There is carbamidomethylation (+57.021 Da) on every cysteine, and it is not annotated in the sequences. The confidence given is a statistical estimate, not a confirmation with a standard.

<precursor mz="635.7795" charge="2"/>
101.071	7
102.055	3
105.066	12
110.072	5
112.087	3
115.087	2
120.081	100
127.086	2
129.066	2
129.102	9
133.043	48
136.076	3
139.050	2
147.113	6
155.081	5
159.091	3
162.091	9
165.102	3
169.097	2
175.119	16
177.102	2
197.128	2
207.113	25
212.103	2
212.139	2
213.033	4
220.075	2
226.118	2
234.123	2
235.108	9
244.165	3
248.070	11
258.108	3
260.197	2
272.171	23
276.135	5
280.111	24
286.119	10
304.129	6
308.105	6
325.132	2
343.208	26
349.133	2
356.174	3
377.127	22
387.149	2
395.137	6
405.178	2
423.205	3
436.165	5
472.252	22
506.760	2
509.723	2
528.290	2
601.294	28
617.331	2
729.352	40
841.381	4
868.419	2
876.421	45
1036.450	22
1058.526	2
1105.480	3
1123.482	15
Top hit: FSCFQEEAPR (prob. 0.99)
Theoretical neutral mass: 1269.5448 Da
Bonds covered: 9 of 9
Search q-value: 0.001
Residues the ladder does not order: none
Matched peaks: 101.071 is imm Q; 102.055 is imm E; 112.087 is imm R-NH3; 120.081 is imm F; 133.043 is imm C(cam); 169.097 is internal AP; 175.119 is y1; 207.113 is a2; 220.075 is internal SC-CO; 235.108 is b2; 248.070 is internal SC; 258.108 is internal QE; 272.171 is y2; 276.135 is internal FQ; 280.111 is internal CF-CO; 308.105 is internal CF; 343.208 is y3; 356.174 is y6-H2O++; 377.127 is b3-H2O; 387.149 is internal QEE; 395.137 is b3; 405.178 is internal FQE; 436.165 is internal CFQ; 472.252 is y4; 509.723 is y8-H2O++; 601.294 is y5; 729.352 is y6; 876.421 is y7; 1036.450 is y8; 1105.480 is y9-H2O; 1123.482 is y9

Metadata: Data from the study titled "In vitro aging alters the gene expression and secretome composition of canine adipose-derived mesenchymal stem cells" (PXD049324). The sample was sourced from Canis lupus familiaris. Experimental condition: strain: adipose-derived mesenchymal stem cells; material: secretome (conditioned culture medium); health: healthy donor; medium: serum-free DMEM low glucose, 48 h; extract: TCA/deoxycholate protein precipitation, trypsin digest. For digestion, trypsin was used. The instrument was Q Exactive Plus.